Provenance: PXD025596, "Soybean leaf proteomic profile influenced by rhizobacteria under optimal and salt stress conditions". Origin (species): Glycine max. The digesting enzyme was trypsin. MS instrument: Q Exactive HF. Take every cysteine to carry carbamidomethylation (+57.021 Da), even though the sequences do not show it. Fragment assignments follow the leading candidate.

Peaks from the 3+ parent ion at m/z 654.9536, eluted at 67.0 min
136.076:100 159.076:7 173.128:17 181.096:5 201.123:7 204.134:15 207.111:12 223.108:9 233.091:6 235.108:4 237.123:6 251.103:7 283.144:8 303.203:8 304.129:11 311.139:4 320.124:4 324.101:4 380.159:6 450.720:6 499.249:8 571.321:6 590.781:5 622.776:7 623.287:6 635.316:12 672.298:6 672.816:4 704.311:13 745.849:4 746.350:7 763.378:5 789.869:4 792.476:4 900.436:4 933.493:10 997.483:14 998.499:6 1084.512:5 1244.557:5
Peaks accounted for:
y2 +GK 204.134
y3 +V 303.203
y7 635.316
y8 +Q 763.378
y9 +H 900.436
y9++ 450.720
y10 +P 997.483
y10++ 499.249
y11 +S 1084.512
y12 +C 1244.557
y12++ 622.776
y13++ +Y 704.311
b2 +GT 159.076
y7-CH4SO 571.321
y8-NH3 746.350
y10-CH4SO 933.493
y12-CH4SO++ 590.781
b3-H2O 304.129
internal SF-CO 207.111
internal YS-CO 223.108
internal YS-H2O 233.091
internal SF 235.108
internal YS 251.103
internal FY-CO 283.144
internal FY 311.139
internal YC 324.101
Imm-Y 136.076
Peptide: GTYSFYCSPHQGAGM(+15.99)VGK
Estimated confidence: 0.99
Could also be: -
PTMs: oxidation on M15 | Formula: C85H123N23O27S2 | Error: -0.5 ppm | Bonds covered: 10 of 17 | From protein: Plastocyanin (LOC100499708, C6SVR0) | Location: 146-163